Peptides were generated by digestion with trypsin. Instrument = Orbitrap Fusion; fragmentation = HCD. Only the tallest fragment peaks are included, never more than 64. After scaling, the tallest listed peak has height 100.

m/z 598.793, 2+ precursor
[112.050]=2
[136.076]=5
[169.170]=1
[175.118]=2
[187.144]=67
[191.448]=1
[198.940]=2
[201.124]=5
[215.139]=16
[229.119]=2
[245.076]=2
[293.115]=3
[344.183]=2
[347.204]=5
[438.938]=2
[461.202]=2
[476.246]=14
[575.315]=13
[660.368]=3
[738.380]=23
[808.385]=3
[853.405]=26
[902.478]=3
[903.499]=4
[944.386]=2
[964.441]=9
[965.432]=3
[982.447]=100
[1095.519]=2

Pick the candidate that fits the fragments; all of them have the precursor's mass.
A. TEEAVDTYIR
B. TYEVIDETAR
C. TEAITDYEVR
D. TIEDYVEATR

Selected: D, TIEDYVEATR. In terms of matched b and y ions, the counts are 2 for A, 4 for B, 2 for C and 9 for D.

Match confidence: secure, 99%
Annotated peaks:
mz,ion
175.118,y1
347.204,y3
476.246,y4
575.315,y5
738.380,y6
853.405,y7
982.447,y8
215.139,b2
344.183,b3
964.441,y8-H2O
187.144,a2
201.124,int(VE-CO)
229.119,int(VE)
245.076,int(ED)
136.076,imm(Y)